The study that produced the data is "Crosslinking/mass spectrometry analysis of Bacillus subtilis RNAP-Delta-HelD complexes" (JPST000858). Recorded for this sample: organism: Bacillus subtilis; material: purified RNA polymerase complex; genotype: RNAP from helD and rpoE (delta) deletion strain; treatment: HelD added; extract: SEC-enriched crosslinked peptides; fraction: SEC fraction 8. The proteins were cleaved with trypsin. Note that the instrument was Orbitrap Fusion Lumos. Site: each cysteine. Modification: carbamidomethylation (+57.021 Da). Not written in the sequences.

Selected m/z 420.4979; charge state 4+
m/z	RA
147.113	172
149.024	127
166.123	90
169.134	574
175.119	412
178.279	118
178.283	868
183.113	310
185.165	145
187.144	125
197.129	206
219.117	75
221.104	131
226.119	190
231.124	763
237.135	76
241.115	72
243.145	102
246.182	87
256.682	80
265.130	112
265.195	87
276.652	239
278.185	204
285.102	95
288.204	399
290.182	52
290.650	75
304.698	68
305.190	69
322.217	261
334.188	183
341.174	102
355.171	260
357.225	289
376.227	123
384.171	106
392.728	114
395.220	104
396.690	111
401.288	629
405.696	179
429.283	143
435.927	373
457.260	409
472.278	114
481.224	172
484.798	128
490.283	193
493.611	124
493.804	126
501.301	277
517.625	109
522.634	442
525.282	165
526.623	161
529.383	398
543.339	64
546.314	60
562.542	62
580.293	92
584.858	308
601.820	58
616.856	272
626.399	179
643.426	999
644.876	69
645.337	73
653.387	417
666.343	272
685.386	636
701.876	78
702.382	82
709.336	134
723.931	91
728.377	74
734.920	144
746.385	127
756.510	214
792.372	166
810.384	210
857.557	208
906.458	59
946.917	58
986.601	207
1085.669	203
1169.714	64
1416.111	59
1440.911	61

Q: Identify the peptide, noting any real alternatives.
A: {"IPVHM(+15.99)VETINKLIR": "secure, 99%"}

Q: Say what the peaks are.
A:
| m/z | ion |
|---|---|
| 175.119 | y1 |
| 288.204 | y2 |
| 401.288 | y3 |
| 529.383 | y4 |
| 265.195 | y4++ |
| 643.426 | y5 |
| 322.217 | y5++ |
| 756.510 | y6 |
| 857.557 | y7 |
| 429.283 | y7++ |
| 986.601 | y8 |
| 493.804 | y8++ |
| 1085.669 | y9 |
| 543.339 | y9++ |
| 616.856 | y10++ |
| 685.386 | y11++ |
| 457.260 | y11+++ |
| 734.920 | y12++ |
| 490.283 | y12+++ |
| 522.634 | y13+++ |
| 256.682 | y4-NH3++ |
| 626.399 | y5-NH3 |
| 484.798 | y8-H2O++ |
| 584.858 | y10-CH4SO++ |
| 653.387 | y11-CH4SO++ |
| 334.188 | internal-PVH |
| 384.171 | internal-VHM(+15.99) |
| 481.224 | internal-PVHM(+15.99) |
| 580.293 | internal-PVHM(+15.99)V |
| 709.336 | internal-PVHM(+15.99)VE |

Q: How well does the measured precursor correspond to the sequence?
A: The error is +1.5 ppm, given a calculated m/z of 420.4973.

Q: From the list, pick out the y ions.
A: y1, y2, y3, y4, y5, y6, y7, y8, y9, y10, y11, y12 and y13.

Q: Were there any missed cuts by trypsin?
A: 1 missed: after K11.

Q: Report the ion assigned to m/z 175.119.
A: The peak at m/z 175.119 comes from y1, that is, the last residue (R), charge 1+.